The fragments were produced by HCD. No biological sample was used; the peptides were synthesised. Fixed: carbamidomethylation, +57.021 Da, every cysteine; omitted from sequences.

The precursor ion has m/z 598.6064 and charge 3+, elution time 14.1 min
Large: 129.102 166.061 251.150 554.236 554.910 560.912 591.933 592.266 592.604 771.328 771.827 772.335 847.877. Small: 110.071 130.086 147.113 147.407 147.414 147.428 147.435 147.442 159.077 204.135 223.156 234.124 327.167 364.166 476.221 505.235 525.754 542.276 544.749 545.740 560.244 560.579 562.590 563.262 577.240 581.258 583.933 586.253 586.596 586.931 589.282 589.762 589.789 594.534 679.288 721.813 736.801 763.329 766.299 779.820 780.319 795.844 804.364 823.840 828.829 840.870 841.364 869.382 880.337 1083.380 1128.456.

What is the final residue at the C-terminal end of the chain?
K, lysine.

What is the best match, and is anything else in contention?
1. IHTGEKSFQCNQCGK: 0.99

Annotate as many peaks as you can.
592.60 p-18^3 | 772.34 y13^2 | 560.91 y14^3 | 251.15 b2 | 129.10 y1-18 | 721.81 y12^2 | 147.11 y1 | 204.14 y2 | 763.33 y13-18^2 | 130.09 y1-17 | 364.17 y3 | 223.16 a2 | 1128.46 y9 | 766.30 y6 | 841.36 y14^2 iso1 | 795.84 b13^2 | 110.07 imm(H) | 840.87 y14^2